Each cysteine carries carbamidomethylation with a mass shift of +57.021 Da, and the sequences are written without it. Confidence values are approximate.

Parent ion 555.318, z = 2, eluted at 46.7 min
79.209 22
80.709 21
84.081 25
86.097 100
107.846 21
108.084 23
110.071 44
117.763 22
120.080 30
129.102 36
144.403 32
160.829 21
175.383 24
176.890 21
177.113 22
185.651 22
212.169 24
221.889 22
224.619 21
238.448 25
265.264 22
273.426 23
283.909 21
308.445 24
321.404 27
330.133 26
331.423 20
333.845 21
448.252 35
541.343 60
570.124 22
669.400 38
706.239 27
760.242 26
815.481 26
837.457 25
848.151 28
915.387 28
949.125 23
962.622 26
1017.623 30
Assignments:
| m/z | ion |
|---|---|
| 86.10 | imm L/I |
| 541.34 | y5 |
| 669.40 | y6 |
| 448.25 | y8++ |
Top hit: LTPEQPVGLR (prob. 0.90)
Molecular formula: C49H84N14O15; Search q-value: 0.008; Species: Sparus aurata; Observed mass: 1108.621 Da

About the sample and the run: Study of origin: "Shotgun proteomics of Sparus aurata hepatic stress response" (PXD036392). Material from Sparus aurata was analysed. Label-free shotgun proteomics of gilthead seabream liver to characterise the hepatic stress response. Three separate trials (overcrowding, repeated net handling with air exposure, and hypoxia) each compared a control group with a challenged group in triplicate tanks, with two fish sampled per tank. Sample conditions: material: liver; trial: overcrowding; time: 54 days. The proteins were cleaved with trypsin. Instrument for these spectra: Q Exactive.